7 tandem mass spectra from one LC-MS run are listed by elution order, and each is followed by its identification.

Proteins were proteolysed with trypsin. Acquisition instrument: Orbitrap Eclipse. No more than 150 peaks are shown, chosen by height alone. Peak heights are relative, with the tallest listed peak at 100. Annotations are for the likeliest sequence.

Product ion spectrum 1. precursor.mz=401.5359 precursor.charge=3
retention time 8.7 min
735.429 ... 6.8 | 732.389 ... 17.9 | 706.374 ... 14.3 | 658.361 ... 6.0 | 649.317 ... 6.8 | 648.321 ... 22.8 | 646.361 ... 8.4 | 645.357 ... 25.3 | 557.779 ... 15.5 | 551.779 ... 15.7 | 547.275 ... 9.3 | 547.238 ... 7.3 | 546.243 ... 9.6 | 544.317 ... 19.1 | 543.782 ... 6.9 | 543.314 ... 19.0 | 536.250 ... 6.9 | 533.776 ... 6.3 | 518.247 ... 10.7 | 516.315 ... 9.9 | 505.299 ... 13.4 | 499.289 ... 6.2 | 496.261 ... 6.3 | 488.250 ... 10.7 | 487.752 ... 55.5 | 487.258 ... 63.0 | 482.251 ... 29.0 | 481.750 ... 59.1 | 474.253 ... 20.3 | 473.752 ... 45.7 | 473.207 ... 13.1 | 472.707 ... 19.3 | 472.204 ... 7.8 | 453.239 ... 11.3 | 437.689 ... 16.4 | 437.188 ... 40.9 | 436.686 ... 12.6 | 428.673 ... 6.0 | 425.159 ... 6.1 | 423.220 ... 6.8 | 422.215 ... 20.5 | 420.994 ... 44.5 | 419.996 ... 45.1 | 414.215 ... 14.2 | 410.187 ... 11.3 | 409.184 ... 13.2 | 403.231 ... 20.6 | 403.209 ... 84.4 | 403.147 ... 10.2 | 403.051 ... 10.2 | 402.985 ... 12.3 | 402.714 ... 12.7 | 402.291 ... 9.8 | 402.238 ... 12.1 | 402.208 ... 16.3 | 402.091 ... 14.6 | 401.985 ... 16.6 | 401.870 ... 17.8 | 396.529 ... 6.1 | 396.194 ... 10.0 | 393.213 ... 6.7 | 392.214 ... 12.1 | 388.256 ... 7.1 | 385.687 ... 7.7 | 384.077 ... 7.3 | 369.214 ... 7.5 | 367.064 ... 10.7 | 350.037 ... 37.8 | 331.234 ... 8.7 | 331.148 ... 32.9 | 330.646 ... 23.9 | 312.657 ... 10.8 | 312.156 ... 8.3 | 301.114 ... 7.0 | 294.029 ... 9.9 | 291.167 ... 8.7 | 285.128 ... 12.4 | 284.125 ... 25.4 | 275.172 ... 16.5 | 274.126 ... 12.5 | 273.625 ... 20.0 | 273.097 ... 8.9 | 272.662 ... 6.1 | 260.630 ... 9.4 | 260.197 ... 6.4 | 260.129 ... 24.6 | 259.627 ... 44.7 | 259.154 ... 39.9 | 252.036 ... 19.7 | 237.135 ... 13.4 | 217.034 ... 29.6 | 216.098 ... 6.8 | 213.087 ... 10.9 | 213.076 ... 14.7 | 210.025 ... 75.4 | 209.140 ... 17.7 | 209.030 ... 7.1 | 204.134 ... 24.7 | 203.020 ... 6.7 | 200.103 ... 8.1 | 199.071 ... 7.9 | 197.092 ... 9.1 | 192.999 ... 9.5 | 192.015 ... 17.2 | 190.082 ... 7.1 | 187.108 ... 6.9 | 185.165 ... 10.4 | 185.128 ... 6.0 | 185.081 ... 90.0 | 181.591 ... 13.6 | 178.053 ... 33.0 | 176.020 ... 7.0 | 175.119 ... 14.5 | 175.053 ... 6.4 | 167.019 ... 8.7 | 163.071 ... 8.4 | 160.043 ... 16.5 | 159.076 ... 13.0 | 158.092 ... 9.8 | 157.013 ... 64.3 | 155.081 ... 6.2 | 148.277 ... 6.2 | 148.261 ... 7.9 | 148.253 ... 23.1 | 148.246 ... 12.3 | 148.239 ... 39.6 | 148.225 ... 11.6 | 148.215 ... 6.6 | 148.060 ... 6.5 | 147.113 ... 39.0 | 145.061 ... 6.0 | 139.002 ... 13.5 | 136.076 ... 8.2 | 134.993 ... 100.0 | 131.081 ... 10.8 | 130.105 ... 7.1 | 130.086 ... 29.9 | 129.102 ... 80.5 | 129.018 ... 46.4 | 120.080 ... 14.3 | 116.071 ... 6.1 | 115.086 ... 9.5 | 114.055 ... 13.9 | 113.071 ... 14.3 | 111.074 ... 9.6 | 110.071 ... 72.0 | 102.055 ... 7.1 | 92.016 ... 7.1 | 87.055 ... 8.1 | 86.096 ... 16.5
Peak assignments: 147.113 is y1 +K, 260.197 is y2 +I, 331.234 is y3 +A, 543.314 is y5 +PD, 237.135 is b2 +HV, 409.184 is b4 +DG, 546.243 is b5 +H, 273.625 is b5^2+, 330.646 is b6^2+ +N, 436.686 is b8^2+ +PD, 472.204 is b9^2+ +A, 129.102 is y1-H2O, 130.086 is y1-NH3, 209.140 is a2, 518.247 is a5, 86.096 is imm(L/I), 87.055 is imm(N), 110.071 is imm(H), 111.074 is imm(H) M+1, 130.105 is y1-H2O M+1, 274.126 is b5^2+ M+1
Rank 1: HVDGHNPDAIK (0.90)
Intensity explained: 16%
Cleavages seen: 7 of 10
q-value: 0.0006
Precursor neutral mass: 1201.586 Da

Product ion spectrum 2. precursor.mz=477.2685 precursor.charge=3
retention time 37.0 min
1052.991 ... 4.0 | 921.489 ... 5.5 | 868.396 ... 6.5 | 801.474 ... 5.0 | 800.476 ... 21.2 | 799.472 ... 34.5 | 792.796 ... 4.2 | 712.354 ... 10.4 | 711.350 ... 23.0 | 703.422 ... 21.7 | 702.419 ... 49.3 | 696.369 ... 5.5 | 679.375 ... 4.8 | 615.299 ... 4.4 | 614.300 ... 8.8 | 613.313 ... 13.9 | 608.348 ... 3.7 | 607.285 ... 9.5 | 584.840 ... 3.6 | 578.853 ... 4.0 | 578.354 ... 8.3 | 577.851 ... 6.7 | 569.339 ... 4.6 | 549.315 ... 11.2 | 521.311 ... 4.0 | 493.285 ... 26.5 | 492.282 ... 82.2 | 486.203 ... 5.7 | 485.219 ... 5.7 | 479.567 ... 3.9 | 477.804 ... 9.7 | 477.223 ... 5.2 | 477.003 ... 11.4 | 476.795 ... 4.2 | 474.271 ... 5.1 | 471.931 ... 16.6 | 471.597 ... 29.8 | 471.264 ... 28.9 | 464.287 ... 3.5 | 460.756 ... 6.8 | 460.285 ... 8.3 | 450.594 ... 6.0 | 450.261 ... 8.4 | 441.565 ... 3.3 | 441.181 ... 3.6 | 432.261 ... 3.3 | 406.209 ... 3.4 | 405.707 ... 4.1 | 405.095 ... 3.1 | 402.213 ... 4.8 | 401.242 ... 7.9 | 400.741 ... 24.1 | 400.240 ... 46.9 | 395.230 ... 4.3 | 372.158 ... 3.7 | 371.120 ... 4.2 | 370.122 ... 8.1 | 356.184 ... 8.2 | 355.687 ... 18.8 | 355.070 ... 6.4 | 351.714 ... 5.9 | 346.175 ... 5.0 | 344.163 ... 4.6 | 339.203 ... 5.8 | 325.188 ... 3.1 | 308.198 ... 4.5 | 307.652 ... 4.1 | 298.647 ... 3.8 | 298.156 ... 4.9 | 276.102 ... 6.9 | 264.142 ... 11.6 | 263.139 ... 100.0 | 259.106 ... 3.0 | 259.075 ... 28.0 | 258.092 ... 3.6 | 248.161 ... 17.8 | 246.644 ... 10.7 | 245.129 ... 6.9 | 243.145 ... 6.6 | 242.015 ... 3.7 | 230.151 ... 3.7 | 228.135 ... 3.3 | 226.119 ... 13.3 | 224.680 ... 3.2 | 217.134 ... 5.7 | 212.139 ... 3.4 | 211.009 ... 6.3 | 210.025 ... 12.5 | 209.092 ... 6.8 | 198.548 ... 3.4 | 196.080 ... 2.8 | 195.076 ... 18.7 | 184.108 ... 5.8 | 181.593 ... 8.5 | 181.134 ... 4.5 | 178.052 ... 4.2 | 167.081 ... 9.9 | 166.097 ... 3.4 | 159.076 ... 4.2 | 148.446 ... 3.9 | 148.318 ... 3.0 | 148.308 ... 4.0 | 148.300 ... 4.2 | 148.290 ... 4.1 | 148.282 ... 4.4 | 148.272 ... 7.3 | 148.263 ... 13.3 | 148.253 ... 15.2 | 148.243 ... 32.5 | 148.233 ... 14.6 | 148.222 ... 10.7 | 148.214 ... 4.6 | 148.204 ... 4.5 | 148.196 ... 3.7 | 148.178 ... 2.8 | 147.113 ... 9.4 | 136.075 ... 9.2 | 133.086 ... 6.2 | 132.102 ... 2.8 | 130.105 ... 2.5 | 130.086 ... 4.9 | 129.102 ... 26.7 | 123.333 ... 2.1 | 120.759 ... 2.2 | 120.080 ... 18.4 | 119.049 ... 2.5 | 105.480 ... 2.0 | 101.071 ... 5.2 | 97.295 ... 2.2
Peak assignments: 147.113 is y1 +K, 248.161 is y2 +T, 395.230 is y3 +F, 492.282 is y4 +P, 246.644 is y4^2+, 702.419 is y6 +PL, 351.714 is y6^2+, 799.472 is y7 +P, 400.240 is y7^2+, 464.287 is y8^2+ +K, 521.311 is y9^2+ +N, 577.851 is y10^2+ +L, 276.102 is b2 +QM(ox), 129.102 is y1-H2O, 130.086 is y1-NH3, 230.151 is y2-H2O, 474.271 is y4-H2O, 569.339 is y10-NH3^2+, 258.092 is b2-H2O, 259.075 is b2-NH3, 325.188 is b3-CH4SO, 372.158 is b3-NH3, 485.219 is b4-H2O, 486.203 is b4-NH3, 613.313 is b5-H2O, 614.300 is b5-NH3, 307.652 is b5-NH3^2+, 711.350 is b6-NH3, 355.687 is b6-H2O^2+, 921.489 is b8-NH3, 460.756 is b8-H2O^2+, 101.071 is a1, 471.264 is precursor-H2O^3+, 471.597 is precursor-NH3^3+, 217.134 is internal-PF-CO, 228.135 is internal-LN, 243.145 is internal-NK, 245.129 is internal-PF, 308.198 is internal-PPL, 346.175 is internal-PFT, 120.080 is imm(F), 130.105 is y1-H2O M+1, 400.741 is y7^2+ M+1, 401.242 is y7^2+ M+2, 471.931 is precursor-NH3^3+ M+1, 493.285 is y4 M+1, 578.354 is y10^2+ M+1, 578.853 is y10^2+ M+2, 615.299 is b5-NH3 M+1, 703.422 is y6 M+1, 712.354 is b6-NH3 M+1, 800.476 is y7 M+1, 801.474 is y7 M+2
Rank 1: QM(ox)LNKPPLPFTK (0.99)
Intensity explained: 56%
Cleavages seen: 9 of 11
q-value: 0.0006
Precursor neutral mass: 1428.784 Da

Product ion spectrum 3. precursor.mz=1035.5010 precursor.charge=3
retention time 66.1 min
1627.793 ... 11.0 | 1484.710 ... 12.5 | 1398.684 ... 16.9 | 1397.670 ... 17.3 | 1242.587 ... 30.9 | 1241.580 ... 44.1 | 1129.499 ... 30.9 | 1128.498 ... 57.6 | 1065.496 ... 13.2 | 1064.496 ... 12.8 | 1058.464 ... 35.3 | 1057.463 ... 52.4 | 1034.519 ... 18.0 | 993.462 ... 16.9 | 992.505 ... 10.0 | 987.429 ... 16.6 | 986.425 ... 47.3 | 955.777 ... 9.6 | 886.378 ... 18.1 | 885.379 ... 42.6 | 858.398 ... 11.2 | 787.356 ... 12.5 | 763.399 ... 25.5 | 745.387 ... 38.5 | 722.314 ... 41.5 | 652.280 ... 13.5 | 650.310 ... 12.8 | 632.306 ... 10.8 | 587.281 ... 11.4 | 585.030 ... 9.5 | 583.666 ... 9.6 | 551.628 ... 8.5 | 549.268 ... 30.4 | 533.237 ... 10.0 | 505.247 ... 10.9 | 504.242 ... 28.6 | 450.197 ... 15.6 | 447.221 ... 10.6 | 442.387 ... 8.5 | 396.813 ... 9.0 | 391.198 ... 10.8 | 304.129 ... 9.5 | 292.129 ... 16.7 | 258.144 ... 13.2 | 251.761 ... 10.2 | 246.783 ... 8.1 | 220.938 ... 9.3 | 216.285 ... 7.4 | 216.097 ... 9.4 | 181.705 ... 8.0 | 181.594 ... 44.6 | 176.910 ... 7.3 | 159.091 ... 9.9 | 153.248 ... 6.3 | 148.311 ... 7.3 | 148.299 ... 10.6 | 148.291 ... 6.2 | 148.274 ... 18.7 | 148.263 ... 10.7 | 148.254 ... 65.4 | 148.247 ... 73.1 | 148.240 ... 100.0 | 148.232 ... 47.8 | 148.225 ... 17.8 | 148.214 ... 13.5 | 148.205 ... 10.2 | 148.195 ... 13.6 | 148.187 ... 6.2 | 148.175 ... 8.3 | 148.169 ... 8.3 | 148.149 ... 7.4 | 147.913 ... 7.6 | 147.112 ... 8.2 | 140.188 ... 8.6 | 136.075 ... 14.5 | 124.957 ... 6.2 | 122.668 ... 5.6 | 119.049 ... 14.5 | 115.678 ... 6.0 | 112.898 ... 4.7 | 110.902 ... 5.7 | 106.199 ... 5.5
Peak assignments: 147.112 is y1 +K, 447.221 is y4 +GNE, 504.242 is y5 +G, 722.314 is y7 +AM(ox), 885.379 is y8 +Y, 986.425 is y9 +T, 1057.463 is y10 +A, 1128.498 is y11 +A, 1241.580 is y12 +L, 1397.670 is y14 +GV, 1484.710 is y15 +S, 450.197 is b4, 549.268 is b5 +V, 650.310 is b6 +T, 763.399 is b7 +I, 258.144 is y2-H2O, 587.281 is y6-CH4SO, 993.462 is y10-CH4SO, 1064.496 is y11-CH4SO, 304.129 is b3-H2O, 632.306 is b6-H2O, 745.387 is b7-H2O, 216.097 is internal-ASG, 391.198 is internal-YQV, 136.075 is imm(Y), 505.247 is y5 M+1, 886.378 is y8 M+1, 987.429 is y9 M+1, 1058.464 is y10 M+1, 1065.496 is y11-CH4SO M+1, 1129.499 is y11 M+1, 1242.587 is y12 M+1, 1398.684 is y14 M+1
Rank 1: GTYQVTIGDVGTASQAASGVLAATYAM(ox)GGNEK (0.90)
Intensity explained: 50%
Cleavages seen: 15 of 31
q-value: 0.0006
Precursor neutral mass: 3103.481 Da

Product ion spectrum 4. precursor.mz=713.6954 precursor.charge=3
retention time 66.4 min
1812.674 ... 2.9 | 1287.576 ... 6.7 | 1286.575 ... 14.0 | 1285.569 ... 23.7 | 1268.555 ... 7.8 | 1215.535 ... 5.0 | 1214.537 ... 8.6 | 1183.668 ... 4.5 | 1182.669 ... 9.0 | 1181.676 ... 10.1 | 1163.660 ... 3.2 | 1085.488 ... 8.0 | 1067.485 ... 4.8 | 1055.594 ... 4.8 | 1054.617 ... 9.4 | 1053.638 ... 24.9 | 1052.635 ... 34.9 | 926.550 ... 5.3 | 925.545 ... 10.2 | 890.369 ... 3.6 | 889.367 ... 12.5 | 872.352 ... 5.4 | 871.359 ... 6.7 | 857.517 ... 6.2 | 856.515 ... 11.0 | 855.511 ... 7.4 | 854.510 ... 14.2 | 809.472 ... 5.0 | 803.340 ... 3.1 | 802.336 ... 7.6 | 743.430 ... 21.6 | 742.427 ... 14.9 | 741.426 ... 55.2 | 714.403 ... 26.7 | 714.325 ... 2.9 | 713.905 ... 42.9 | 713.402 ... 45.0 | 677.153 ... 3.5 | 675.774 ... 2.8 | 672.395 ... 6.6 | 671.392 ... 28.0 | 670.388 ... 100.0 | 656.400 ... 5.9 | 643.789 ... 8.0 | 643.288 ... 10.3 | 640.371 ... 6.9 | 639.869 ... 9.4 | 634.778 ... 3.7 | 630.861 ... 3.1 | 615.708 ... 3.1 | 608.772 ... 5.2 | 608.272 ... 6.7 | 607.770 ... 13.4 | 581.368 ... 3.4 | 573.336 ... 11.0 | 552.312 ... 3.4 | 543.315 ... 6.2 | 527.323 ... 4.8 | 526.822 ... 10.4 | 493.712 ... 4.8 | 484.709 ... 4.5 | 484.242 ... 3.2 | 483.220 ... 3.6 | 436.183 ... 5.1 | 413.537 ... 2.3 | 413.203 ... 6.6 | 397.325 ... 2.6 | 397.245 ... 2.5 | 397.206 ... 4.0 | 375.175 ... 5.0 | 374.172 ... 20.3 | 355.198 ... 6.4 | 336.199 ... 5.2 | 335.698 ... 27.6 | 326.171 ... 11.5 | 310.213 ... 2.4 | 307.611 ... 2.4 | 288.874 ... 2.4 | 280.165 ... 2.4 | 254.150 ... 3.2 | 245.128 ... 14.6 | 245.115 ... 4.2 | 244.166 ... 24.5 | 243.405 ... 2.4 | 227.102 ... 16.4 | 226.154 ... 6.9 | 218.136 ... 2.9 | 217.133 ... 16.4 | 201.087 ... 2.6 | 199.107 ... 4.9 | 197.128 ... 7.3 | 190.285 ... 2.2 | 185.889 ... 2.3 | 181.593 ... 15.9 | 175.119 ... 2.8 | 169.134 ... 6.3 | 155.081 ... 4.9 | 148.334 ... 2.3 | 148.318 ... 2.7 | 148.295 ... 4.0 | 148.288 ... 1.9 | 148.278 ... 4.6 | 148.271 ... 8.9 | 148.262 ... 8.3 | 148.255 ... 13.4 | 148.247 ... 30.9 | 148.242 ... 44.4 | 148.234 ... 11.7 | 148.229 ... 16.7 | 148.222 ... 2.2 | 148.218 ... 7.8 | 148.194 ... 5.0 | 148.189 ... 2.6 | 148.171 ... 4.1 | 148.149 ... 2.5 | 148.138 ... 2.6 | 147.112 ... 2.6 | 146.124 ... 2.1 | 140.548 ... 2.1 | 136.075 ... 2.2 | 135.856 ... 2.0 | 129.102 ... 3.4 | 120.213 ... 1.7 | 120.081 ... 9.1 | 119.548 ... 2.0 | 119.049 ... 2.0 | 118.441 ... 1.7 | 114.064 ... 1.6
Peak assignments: 175.119 is y1 +R, 573.336 is y5, 670.388 is y6 +P, 335.698 is y6^2+, 741.426 is y7 +A, 854.510 is y8 +I, 925.545 is y9 +A, 155.081 is b2 +GP, 254.150 is b3 +V, 483.220 is b5 +DN, 802.336 is b8 +DGF, 889.367 is b9 +S, 1085.488 is b11 +PV, 1214.537 is b12 +E, 1285.569 is b13 +A, 871.359 is b9-H2O, 1067.485 is b11-H2O, 226.154 is a3, 326.171 is internal-PVE, 397.206 is internal-PVEA, 413.203 is internal-SPVE, 120.081 is imm(F), 336.199 is y6^2+ M+1, 671.392 is y6 M+1, 672.395 is y6 M+2, 742.427 is y7 M+1, 803.340 is b8 M+1, 855.511 is y8 M+1, 890.369 is b9 M+1, 926.550 is y9 M+1, 1215.535 is b12 M+1, 1286.575 is b13 M+1, 1287.576 is b13 M+2
Rank 1: GPVDNDGFSPVEAIAPGVIER (0.99)
Intensity explained: 36%
Cleavages seen: 12 of 20
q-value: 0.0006
Precursor neutral mass: 2138.064 Da

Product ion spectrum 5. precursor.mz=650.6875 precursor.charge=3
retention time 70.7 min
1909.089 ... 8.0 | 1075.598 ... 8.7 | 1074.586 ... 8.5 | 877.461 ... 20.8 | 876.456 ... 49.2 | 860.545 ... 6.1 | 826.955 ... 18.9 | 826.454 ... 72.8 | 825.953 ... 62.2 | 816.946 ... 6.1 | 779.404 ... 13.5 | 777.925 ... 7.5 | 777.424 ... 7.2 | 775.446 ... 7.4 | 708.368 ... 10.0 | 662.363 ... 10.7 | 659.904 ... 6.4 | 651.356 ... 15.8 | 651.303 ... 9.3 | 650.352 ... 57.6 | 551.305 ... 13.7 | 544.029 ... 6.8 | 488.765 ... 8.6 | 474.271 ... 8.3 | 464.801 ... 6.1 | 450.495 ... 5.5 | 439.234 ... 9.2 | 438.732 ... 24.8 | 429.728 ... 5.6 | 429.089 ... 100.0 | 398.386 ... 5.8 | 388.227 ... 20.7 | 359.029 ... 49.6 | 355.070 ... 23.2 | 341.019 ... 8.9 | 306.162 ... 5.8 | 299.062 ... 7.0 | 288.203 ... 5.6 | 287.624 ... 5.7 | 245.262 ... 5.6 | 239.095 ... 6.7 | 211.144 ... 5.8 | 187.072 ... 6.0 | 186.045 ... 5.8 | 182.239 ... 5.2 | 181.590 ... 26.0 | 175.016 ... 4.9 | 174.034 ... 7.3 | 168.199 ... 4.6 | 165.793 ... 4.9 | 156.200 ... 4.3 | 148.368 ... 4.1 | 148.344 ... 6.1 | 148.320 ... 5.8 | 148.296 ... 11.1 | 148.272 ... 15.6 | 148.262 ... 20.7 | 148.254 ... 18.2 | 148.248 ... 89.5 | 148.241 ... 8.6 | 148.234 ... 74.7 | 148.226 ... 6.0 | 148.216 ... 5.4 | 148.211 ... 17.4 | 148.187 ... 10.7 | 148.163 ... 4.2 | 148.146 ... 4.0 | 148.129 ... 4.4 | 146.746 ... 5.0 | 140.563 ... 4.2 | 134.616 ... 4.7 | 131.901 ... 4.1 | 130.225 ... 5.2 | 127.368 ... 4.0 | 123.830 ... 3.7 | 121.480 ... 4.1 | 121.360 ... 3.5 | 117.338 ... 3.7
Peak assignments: 288.203 is y2 +LR, 708.368 is y6, 779.404 is y7 +A, 876.456 is y8 +P, 438.732 is y8^2+, 777.424 is y14^2+, 825.953 is y15^2+ +P, 187.072 is b2 +AD, 1074.586 is b10, 429.728 is y8-H2O^2+, 816.946 is y15-H2O^2+, 439.234 is y8^2+ M+1, 777.925 is y14^2+ M+1, 826.454 is y15^2+ M+1, 826.955 is y15^2+ M+2, 877.461 is y8 M+1, 1075.598 is b10 M+1
Rank 1: ADLPLLSHNLPADFSALR (0.90)
Intensity explained: 29%
Cleavages seen: 7 of 17
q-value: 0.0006
Precursor neutral mass: 1949.041 Da

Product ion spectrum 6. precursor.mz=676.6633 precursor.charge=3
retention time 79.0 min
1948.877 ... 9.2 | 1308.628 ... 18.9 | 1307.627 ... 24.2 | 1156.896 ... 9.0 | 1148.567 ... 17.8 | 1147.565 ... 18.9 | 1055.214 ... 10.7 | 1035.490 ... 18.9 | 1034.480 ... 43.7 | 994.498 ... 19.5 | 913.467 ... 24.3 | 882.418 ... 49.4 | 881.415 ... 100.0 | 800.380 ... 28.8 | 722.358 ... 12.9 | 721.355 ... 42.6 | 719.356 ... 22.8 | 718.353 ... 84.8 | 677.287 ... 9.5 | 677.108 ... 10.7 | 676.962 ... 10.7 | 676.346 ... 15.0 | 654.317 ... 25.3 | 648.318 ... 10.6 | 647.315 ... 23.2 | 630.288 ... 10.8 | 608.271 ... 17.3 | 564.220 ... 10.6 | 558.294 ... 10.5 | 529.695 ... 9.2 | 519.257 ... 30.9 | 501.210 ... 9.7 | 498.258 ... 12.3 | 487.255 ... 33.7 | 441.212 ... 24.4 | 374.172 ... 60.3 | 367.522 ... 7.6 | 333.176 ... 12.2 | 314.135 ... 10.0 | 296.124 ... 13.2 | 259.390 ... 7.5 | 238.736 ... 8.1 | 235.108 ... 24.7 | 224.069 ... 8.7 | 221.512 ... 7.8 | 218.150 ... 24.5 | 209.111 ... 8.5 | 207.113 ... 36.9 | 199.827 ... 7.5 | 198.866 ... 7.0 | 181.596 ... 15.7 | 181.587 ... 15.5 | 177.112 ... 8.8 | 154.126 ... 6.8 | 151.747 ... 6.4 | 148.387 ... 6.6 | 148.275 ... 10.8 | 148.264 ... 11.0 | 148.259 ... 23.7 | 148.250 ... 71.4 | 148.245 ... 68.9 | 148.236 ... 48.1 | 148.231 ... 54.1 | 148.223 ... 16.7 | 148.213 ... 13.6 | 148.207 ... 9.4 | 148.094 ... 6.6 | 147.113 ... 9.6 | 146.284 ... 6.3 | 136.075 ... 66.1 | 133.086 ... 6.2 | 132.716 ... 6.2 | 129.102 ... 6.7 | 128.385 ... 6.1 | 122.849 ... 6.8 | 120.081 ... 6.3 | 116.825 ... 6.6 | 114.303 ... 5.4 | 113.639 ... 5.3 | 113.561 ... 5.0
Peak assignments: 147.113 is y1 +K, 218.150 is y2 +A, 333.176 is y3 +D, 519.257 is y4 +W, 647.315 is y5 +Q, 718.353 is y6 +A, 881.415 is y7 +Y, 441.212 is y7^2+, 994.498 is y8 +I, 1307.627 is y11 +PSE, 654.317 is y11^2+, 235.108 is b2 +YA, 608.271 is b5 +PFE, 721.355 is b6 +I, 1034.480 is b9 +PSE, 1147.565 is b10 +I, 129.102 is y1-H2O, 630.288 is y5-NH3, 207.113 is a2, 296.124 is internal-PSE-H2O, 314.135 is internal-PSE, 374.172 is internal-PFE, 487.255 is internal-PFEI, 501.210 is internal-AQWD, 120.081 is imm(F), 136.075 is imm(Y), 648.318 is y5 M+1, 719.356 is y6 M+1, 722.358 is b6 M+1, 882.418 is y7 M+1, 1035.490 is b9 M+1, 1148.567 is b10 M+1, 1308.628 is y11 M+1
Rank 1: YAPFEIPSEIYAQWDAK (0.99)
Intensity explained: 58%
Cleavages seen: 11 of 16
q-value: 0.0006
Precursor neutral mass: 2026.968 Da

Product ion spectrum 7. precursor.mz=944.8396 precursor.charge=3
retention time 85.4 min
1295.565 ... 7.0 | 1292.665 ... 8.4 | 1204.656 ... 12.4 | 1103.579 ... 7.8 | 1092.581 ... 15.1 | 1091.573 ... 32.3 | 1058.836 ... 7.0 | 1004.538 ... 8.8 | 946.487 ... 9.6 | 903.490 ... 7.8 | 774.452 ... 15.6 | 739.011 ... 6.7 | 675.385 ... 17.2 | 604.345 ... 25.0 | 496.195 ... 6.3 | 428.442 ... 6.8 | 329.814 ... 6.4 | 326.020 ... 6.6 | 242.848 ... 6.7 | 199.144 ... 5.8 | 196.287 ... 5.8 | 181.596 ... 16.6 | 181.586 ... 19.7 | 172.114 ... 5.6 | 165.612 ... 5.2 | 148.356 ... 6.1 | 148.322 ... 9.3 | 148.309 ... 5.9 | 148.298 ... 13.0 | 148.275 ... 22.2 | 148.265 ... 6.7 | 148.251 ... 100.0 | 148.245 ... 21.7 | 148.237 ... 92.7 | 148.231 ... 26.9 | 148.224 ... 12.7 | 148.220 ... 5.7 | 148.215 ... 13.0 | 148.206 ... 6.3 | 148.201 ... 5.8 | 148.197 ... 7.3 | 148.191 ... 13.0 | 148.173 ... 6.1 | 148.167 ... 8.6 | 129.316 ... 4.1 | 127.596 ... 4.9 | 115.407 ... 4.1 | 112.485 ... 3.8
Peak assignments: 604.345 is y6, 675.385 is y7 +A, 774.452 is y8 +V, 903.490 is y9 +E, 1004.538 is y10 +T, 1091.573 is y11 +S, 1204.656 is y12 +I, 946.487 is b9, 1092.581 is y11 M+1
Rank 1: VAEALEYGIVGINEGLISTEVAPFGGVK (0.90)
Intensity explained: 21%
Cleavages seen: 8 of 27
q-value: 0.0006
Precursor neutral mass: 2831.497 Da